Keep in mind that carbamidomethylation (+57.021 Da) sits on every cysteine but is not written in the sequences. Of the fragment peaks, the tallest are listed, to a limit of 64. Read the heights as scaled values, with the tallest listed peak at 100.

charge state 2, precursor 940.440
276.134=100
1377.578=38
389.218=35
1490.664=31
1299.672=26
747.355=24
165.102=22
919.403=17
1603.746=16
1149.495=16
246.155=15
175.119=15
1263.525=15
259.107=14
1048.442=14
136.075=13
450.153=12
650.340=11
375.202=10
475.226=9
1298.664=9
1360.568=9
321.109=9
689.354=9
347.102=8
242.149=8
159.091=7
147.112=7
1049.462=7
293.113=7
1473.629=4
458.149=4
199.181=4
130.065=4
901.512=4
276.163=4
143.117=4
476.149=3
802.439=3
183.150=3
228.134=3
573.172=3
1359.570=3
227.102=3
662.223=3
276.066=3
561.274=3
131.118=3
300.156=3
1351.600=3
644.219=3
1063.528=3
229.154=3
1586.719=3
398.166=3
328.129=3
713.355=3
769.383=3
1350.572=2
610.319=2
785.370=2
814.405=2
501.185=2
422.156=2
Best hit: FQIINNTEGDWWEAR at M+1
Posterior probability: 0.90
Other possibilities: none close
Elemental formula: C85H119N23O26 | Explained intensity: 64% | Protein match: Tyrosine-protein kinase Yes (YES1, P07947) | Location: 118-132 | Stretches of unproven order: F1-Q2, G9-D10
Ion assignments:
276.134=100 <b2>
1377.578=38 <y11>
389.218=35 <b3>
1490.664=31 <y12>
1299.672=26 <n/a>
747.355=24 <y5>
165.102=22 <n/a>
919.403=17 <y7>
1603.746=16 <y13>
1149.495=16 <y9>
246.155=15 <y2>
175.119=15 <y1>
1263.525=15 <y10>
259.107=14 <b2-NH3>
1048.442=14 <y8>
136.075=13 <n/a>
450.153=12 <n/a>
650.340=11 <n/a>
375.202=10 <y3>
475.226=9 <n/a>
1298.664=9 <n/a>
1360.568=9 <y11-H2O isotope>
321.109=9 <n/a>
689.354=9 <n/a>
347.102=8 <n/a>
242.149=8 <int. QI>
159.091=7 <W immonium>
147.112=7 <n/a>
1049.462=7 <n/a>
293.113=7 <n/a>
1473.629=4 <y12-NH3>
458.149=4 <n/a>
199.181=4 <n/a>
130.065=4 <n/a>
901.512=4 <n/a>
276.163=4 <n/a>
143.117=4 <n/a>
476.149=3 <n/a>
802.439=3 <n/a>
183.150=3 <n/a>
228.134=3 <int. IN>
573.172=3 <n/a>
1359.570=3 <y11-H2O>
227.102=3 <n/a>
662.223=3 <n/a>
276.066=3 <n/a>
561.274=3 <y4>
131.118=3 <n/a>
300.156=3 <n/a>
1351.600=3 <n/a>
644.219=3 <n/a>
1063.528=3 <n/a>
229.154=3 <n/a>
1586.719=3 <y13-NH3>
398.166=3 <n/a>
328.129=3 <n/a>
713.355=3 <b6-NH3>
769.383=3 <n/a>
1350.572=2 <n/a>
610.319=2 <n/a>
785.370=2 <n/a>
814.405=2 <b7-NH3>
501.185=2 <n/a>
422.156=2 <n/a>

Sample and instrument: The material is from Homo sapiens. Experimental condition: material: cultured cells; medium: RPMI 1640 with 10% fetal calf serum. Protein digestion was performed with trypsin. Fragmentation = HCD.